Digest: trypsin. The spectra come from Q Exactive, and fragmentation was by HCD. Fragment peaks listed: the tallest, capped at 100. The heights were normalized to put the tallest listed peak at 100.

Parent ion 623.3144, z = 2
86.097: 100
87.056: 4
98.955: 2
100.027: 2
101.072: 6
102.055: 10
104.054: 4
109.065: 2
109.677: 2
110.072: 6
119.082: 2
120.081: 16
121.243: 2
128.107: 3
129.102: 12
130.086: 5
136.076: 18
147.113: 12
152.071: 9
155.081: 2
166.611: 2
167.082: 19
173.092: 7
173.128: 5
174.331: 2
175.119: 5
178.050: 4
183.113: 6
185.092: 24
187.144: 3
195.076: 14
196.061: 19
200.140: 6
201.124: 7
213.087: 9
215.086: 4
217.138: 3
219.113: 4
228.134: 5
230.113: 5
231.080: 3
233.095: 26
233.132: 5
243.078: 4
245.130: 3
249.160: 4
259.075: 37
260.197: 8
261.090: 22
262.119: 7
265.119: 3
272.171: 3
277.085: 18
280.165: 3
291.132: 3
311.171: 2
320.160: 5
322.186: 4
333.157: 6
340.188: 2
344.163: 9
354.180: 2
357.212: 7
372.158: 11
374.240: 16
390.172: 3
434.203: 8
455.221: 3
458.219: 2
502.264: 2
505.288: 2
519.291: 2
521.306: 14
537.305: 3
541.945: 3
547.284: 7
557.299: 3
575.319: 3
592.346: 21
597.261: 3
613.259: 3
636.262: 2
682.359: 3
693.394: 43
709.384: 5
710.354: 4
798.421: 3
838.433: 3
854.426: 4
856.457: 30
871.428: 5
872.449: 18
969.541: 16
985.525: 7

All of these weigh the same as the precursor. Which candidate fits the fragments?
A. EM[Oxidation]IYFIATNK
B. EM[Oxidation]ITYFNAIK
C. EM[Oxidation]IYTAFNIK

EM[Oxidation]IYTAFNIK, listed as C.

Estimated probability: 0.99
Fragment ions:
86.097	immonium L/I
87.056	immonium N
102.055	a1
104.054	immonium M
120.081	immonium F
129.102	y1-H2O
130.086	y1-NH3
136.076	immonium Y
147.113	y1
155.081	TA-H2O internal
173.092	TA internal
200.140	NI-CO internal
213.087	b2-CH4SO
219.113	AF internal
228.134	NI internal
259.075	b2-H2O
260.197	y2
262.119	FN internal
265.119	YT internal
277.085	b2
320.160	TAF internal
333.157	AFN internal
357.212	y3-NH3
372.158	b3-H2O
374.240	y3
390.172	b3
434.203	TAFN internal
521.306	y4
575.319	y5-NH3
592.346	y5
693.394	y6
856.457	y7
969.541	y8